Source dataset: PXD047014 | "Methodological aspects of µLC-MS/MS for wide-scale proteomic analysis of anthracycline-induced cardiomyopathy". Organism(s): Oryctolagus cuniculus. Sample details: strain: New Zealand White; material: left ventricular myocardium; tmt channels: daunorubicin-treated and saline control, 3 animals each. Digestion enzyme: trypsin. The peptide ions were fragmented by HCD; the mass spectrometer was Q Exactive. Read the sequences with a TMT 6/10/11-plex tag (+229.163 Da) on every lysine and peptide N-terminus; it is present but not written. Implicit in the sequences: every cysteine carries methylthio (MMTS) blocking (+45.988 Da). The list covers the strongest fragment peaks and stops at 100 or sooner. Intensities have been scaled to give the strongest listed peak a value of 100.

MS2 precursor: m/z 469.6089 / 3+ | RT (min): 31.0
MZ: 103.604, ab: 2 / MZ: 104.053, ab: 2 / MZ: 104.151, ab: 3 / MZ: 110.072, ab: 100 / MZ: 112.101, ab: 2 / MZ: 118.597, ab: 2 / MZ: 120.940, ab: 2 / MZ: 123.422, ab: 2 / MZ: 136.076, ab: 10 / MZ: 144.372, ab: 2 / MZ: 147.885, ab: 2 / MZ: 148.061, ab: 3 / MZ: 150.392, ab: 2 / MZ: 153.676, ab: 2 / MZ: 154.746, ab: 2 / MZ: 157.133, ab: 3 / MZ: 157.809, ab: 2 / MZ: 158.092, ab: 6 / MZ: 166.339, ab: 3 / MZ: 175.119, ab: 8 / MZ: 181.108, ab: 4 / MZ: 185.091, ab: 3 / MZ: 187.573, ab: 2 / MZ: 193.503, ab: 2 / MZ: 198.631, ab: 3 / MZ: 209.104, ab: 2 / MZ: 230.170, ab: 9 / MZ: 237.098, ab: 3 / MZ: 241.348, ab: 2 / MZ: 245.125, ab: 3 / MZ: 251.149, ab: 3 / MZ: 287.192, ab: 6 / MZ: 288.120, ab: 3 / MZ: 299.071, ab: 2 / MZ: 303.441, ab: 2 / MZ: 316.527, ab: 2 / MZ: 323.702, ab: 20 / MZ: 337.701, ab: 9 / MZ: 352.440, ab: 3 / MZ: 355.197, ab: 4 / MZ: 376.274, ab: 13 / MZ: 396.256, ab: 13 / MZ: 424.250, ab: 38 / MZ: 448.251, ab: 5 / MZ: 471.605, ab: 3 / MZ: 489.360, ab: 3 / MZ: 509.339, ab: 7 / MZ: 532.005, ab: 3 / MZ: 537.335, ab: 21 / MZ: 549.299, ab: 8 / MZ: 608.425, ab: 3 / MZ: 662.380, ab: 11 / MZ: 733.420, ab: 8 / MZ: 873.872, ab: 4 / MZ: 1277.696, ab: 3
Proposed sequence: GHLHALTSVSR [0.99]
PTMs: only the fixed ones
Molecular formula: C58[13C]4H104N19[15N]O17
Monoisotopic mass: 1405.7993 Da
Protein match: Xin actin binding repeat containing 1 (XIRP1, G1U037)
Protein's organism: Oryctolagus cuniculus
Order not fixed by the main ion series: S8-S10
Explained peaks: y_1 at 175.119, y_4 at 448.251, y_5 at 549.299, y_6 at 662.380, y_7 at 733.420, b_1 at 287.192, b_2 at 424.250, b_3 at 537.335, b_4++ at 337.701, y_1-NH3 at 158.092, y_2-NH3 at 245.125, a_2 at 396.256, a_3 at 509.339, internal HA-CO at 181.108, internal HA at 209.104, internal HL at 251.149, Imm-H at 110.072, tag ion at 230.170